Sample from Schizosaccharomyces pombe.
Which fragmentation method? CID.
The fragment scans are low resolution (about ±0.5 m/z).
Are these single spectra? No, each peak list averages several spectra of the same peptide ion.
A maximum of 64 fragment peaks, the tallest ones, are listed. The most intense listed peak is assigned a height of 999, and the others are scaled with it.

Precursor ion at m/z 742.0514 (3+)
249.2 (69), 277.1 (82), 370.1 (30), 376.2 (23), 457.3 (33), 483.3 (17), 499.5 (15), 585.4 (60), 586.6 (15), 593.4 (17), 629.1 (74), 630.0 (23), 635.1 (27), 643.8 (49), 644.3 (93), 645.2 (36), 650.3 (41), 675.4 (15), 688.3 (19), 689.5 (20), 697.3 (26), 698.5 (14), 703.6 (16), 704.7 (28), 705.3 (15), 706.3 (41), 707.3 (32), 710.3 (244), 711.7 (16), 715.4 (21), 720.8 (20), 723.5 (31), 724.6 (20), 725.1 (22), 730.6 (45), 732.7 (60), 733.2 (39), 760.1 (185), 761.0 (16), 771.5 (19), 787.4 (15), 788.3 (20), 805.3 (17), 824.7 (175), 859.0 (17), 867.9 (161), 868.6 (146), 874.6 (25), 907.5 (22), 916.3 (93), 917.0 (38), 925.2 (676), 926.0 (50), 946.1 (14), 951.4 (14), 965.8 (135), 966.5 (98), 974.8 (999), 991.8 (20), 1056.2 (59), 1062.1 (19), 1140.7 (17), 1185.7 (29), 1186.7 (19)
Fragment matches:
249.2: a2
277.1: b2
376.2: b3
457.3: y4
629.1: y11^2
644.3: y17-H2O^3 or y17-NH3^3
706.3: b6
710.3: y12^2
760.1: y13^2
788.3: b7-NH3
824.7: y14^2
867.9: y15^2
916.3: y16-H2O^2 or y16-NH3^2
925.2: y16^2
965.8: y17-H2O^2 or y17-NH3^2
974.8: y17^2
1056.2: y18^2
Likeliest peptide: LYVNSEVYSGDLIWKPQGR
Conf.: 99%
Not ruled out: none found
Modified residues: none
Chemical formula: C102H154N26O30
Source protein: DNA-directed RNA polymerases I and III subunit RPAC1 (rpc40, O94616)
Position in protein: 163-181
Protein's organism: Schizosaccharomyces pombe
Order not shown by the fragments: S9-K15, P16-R19